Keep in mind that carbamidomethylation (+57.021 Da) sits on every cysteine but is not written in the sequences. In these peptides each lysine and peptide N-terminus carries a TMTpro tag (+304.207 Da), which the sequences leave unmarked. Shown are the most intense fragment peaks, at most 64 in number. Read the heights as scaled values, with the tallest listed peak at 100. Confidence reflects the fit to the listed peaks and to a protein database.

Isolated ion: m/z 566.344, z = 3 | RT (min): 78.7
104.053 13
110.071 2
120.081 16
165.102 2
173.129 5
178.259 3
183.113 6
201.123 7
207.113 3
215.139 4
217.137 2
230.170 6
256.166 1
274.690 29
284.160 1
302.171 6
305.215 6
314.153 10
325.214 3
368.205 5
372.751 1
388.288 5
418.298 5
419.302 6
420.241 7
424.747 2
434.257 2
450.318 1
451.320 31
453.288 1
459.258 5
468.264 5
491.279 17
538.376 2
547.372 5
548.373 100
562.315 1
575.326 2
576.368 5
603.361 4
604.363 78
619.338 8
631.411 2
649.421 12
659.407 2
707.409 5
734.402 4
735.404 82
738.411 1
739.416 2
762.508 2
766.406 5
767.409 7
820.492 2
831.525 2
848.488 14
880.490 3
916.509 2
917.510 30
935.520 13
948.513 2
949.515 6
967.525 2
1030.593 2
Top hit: DALMISLTPK
ID confidence: firm, 99%
Alternative assignments: nothing close
Explained intensity: 78%; Backbone bonds with an ion: 9 of 9; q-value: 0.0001; Neutral mass: 1696.010 Da
Ion assignments: 104.05 immonium M, 173.13 int IS-CO, 183.11 int IS-H2O, 201.12 int IS, 215.14 int LT, 274.69 y2^2+, 284.16 int SLT-H2O, 302.17 int SLT, 305.22 whole tag, 325.21 y3^2+, 372.75 y4-H2O^2+, 420.24 b1, 451.32 y1, 491.28 b2, 548.37 y2, 576.37 a3, 604.36 b3, 631.41 y3-H2O, 649.42 y3, 707.41 a4, 735.40 b4, 762.51 y4, 820.49 a5, 831.53 y5-H2O, 848.49 b5, 917.51 b6-H2O, 935.52 b6, 1030.59 b7-H2O

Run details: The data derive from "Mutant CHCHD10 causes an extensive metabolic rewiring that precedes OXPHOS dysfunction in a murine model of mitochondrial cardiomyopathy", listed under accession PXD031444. The sample was sourced from Mus musculus. The digesting enzyme was trypsin. Note that the data were acquired on Orbitrap Fusion Lumos with HCD fragmentation.